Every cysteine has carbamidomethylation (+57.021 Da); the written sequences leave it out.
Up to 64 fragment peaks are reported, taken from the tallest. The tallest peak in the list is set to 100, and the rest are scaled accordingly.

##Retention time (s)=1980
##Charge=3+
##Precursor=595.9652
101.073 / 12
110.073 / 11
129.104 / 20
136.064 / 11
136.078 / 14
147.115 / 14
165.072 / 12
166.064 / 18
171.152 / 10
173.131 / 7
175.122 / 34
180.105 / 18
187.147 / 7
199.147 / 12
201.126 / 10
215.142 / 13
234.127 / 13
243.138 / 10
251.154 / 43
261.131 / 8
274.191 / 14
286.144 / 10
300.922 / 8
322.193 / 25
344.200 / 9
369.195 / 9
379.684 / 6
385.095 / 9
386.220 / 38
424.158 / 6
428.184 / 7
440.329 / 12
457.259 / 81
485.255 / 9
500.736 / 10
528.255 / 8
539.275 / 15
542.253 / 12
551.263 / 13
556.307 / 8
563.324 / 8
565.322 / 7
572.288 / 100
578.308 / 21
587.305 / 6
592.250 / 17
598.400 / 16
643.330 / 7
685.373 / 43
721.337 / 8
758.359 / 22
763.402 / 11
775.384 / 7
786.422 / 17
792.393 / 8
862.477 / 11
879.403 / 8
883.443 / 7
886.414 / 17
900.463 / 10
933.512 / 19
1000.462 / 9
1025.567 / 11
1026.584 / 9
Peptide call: IHAYTGDQNTLDAPNR [confident, 99%]
Mods: none; Theoretical neutral mass: 1784.8442 Da; Mass error: +16.6 ppm; Bonds covered: 12 of 15; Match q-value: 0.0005; Order not fixed by the main ion series: I1-H2, T5-G6, P14-N15
What each peak is: 572.288 y5, 457.259 y4, 251.154 b2, 685.373 y6, 386.220 y3, 175.122 y1, 322.193 b3, 758.359 b7, 786.422 y7, 886.414 b8, 136.078 Imm-Y, 234.127 b4-H2O 2+, 551.263 b10 2+, 215.142 int. TL, 101.073 Imm-Q, 542.253 b10-H2O 2+, 110.073 Imm-H, 900.463 y8, 500.736 b9 2+, 485.255 b4, 1000.462 b9, 369.195 y3-NH3, 643.330 b6, 883.443 y8-NH3, 187.147 int. TL-CO, 379.684 b7 2+

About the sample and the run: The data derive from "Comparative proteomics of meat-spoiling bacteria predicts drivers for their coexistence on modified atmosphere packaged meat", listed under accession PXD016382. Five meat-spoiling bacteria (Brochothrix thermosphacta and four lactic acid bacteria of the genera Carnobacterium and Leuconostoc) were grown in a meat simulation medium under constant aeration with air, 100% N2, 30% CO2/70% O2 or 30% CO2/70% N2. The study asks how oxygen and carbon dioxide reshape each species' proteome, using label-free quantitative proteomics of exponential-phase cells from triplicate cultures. Sample details: material: bacterial cells; medium: meat simulation medium; time: exponential growth phase. Cleaved with trypsin. Run on Q Exactive HF-X, fragmented with HCD.